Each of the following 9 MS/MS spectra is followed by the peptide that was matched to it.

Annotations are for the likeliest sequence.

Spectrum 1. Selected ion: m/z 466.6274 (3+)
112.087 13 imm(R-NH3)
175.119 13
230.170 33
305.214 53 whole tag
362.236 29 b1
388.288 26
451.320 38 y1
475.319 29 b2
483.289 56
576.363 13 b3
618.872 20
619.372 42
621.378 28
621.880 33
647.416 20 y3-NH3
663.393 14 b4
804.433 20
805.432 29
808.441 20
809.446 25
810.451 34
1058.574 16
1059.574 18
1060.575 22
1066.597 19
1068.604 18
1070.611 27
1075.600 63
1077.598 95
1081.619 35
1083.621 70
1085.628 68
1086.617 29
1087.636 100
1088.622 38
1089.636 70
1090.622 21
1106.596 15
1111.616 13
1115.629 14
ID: [TMTpro]-GLTSAGRK[TMTpro] 90%

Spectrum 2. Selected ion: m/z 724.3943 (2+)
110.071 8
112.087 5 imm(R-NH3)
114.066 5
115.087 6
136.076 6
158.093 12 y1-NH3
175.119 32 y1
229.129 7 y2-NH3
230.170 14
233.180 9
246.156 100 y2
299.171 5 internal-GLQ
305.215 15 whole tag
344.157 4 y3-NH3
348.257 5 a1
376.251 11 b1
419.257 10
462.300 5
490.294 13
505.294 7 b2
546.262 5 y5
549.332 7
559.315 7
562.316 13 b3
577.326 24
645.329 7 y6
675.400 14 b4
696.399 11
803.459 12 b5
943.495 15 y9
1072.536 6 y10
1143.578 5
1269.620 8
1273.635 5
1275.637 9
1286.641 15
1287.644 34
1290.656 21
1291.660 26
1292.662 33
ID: [TMTpro]-AEGLQVGQDAR 99%

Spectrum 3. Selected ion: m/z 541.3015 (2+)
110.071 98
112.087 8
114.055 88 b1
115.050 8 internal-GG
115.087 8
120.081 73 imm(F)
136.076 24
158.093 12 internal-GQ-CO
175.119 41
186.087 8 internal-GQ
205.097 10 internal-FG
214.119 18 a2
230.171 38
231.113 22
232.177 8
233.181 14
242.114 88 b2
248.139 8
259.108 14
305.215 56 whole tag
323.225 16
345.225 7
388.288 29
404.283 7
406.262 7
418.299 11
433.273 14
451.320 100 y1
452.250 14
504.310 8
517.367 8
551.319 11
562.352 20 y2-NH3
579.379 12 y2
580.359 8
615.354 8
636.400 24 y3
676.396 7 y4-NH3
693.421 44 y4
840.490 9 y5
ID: [Acetyl]-AQFGGQK[TMTpro] 99%

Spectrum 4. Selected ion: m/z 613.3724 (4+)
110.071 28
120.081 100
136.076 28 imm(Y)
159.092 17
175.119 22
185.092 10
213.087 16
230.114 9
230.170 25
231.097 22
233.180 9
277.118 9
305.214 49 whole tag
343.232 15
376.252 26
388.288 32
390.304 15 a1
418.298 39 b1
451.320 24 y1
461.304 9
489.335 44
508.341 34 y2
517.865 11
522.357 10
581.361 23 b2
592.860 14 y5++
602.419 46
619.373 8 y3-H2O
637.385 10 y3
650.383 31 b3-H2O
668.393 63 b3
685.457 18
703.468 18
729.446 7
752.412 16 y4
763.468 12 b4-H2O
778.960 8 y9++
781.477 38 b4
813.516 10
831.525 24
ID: [TMTpro]-LYSILGTTLK[TMTpro]DEGK[TMTpro] 99%

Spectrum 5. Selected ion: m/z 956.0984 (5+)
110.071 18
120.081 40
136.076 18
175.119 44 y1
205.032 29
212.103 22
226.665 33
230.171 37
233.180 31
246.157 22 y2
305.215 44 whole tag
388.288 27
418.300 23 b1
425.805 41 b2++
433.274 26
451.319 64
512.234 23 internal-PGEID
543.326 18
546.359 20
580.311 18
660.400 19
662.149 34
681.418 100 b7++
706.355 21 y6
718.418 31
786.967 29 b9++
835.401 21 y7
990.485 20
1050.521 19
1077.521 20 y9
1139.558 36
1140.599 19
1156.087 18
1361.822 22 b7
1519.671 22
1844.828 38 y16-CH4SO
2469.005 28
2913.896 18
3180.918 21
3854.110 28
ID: [TMTpro]-LK[TMTpro]PGEIDPNPETK[TMTpro]PARPDPIDM[Oxidation]DEDELEMLSEAR 90%

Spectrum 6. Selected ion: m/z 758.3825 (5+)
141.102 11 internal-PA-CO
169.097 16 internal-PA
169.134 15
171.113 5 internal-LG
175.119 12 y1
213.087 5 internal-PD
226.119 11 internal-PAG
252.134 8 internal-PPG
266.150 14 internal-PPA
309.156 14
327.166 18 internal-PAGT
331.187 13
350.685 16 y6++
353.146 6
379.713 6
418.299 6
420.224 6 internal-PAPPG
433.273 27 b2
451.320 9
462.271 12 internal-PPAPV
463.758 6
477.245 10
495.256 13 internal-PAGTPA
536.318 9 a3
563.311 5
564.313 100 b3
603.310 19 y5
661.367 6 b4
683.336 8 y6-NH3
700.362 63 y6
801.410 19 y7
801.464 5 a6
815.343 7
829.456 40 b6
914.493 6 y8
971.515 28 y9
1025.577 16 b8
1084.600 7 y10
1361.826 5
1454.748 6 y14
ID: [TMTpro]-GAMPPAPVPAGTPAPPGPATM[Oxidation]M[Oxidation]PDGTLGLTPPTTER 90%

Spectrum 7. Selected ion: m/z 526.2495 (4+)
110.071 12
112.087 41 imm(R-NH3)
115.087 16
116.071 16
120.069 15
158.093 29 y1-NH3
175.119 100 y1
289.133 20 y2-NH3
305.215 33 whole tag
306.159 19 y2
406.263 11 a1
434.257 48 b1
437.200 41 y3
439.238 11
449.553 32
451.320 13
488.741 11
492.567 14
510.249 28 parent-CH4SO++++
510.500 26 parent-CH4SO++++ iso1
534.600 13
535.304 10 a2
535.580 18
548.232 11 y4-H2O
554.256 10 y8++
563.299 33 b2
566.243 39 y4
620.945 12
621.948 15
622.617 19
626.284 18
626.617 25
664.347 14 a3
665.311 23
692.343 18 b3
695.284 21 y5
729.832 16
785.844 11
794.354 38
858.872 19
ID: [TMTpro]-EEEM[Oxidation]RRQQEEMMR 99%

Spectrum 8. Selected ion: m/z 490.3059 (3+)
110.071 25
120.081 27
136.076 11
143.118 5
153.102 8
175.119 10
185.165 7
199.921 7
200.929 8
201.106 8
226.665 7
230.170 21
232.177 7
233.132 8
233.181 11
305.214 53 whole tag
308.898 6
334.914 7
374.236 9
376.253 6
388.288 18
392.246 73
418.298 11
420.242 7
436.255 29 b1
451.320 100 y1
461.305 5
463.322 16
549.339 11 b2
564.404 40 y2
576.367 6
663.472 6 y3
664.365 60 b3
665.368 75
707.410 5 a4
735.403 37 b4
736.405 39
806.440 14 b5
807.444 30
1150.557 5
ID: [TMTpro]-MLDAAVIK[TMTpro] 99%

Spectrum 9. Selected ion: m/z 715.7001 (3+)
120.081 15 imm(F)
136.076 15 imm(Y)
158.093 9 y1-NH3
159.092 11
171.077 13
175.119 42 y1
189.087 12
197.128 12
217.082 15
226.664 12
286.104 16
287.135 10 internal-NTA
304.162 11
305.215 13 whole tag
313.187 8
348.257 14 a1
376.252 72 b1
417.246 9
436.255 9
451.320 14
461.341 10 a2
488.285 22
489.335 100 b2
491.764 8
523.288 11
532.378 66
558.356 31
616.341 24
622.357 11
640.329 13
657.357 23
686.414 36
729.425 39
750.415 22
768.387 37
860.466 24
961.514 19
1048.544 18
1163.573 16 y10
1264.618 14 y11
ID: [TMTpro]-ALYDNTAESPQELSFR 90%

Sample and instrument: Derived from Homo sapiens. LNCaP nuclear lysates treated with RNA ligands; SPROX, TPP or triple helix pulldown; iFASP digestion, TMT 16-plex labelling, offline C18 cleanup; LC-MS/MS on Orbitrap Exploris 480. Sample details: strain: LNCaP; material: nuclear lysate. enzyme=trypsin. Which instrument and fragmentation? Orbitrap Exploris 480 and HCD.